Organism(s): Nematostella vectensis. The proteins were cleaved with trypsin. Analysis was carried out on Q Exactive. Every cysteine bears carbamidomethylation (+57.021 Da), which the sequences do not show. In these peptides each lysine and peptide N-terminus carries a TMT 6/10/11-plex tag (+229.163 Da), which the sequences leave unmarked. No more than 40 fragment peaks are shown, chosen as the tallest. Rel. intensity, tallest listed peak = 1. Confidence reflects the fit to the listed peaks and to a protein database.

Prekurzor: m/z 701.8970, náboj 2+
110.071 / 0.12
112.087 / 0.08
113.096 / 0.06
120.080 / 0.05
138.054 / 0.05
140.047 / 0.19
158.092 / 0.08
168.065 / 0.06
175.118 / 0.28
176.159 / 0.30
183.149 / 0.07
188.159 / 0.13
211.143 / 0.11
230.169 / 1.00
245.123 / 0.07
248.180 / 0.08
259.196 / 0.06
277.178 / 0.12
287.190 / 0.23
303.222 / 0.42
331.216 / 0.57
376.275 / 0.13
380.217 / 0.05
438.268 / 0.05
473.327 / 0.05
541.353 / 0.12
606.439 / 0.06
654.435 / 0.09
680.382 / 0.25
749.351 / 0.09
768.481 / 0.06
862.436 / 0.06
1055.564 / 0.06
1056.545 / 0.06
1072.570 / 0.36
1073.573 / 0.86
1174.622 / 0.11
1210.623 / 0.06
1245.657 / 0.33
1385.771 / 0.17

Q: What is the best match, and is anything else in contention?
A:
- TPLINTNSASR: 99%

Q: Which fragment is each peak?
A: 112.087 (imm. R-NH3); 158.092 (y1-NH3); 175.118 (y1); 230.169 (cleaved tag); 245.123 (y2-NH3); 303.222 (a1); 331.216 (b1); 438.268 (int. PLIN); 541.353 (b3); 654.435 (b4); 749.351 (y7); 768.481 (b5); 862.436 (y8); 1072.570 (y10)

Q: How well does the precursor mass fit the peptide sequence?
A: The error is +1.1 ppm, given a calculated m/z of 701.8962.

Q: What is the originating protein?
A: Lysosomal dipeptide transporter MFSD1 (NEMVEDRAFT_v1g123420, A7SM64), residues 9 to 19.